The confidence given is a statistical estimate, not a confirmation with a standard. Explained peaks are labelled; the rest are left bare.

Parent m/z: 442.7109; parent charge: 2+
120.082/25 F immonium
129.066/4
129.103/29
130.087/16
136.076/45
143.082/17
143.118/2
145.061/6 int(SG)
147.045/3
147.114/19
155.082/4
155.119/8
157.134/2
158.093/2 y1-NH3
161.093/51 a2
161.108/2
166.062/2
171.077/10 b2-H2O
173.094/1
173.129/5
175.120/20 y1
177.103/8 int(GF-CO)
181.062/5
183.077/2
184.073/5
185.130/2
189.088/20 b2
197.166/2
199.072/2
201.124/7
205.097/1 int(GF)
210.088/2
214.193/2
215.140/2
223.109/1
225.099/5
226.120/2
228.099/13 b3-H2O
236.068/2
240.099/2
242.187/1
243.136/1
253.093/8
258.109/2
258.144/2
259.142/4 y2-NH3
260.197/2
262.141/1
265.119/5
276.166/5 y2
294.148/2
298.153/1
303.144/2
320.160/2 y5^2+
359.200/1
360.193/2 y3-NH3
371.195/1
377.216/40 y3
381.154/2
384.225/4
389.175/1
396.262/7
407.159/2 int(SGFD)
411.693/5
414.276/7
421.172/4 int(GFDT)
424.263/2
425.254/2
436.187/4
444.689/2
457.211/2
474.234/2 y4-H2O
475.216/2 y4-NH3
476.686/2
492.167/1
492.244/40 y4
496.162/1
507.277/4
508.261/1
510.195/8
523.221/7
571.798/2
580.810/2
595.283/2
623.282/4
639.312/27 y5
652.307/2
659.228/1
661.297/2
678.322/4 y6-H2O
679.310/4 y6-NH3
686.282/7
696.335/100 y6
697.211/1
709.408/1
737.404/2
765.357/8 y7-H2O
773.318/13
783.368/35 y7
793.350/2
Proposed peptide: TSGFDTTR (confidence 99%)
Modified residues: none; Formula: C36H57N11O15; Observed mass: 883.407 Da

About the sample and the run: The material is from Arabidopsis thaliana. Recorded for this sample: strain: Col-0; genotype: wild type; material: seedlings (cotyledons); treatment: lincomycin; time: 6 days after sowing; extract: soluble protein fraction. For digestion, trypsin was used. MS instrument: Q Exactive.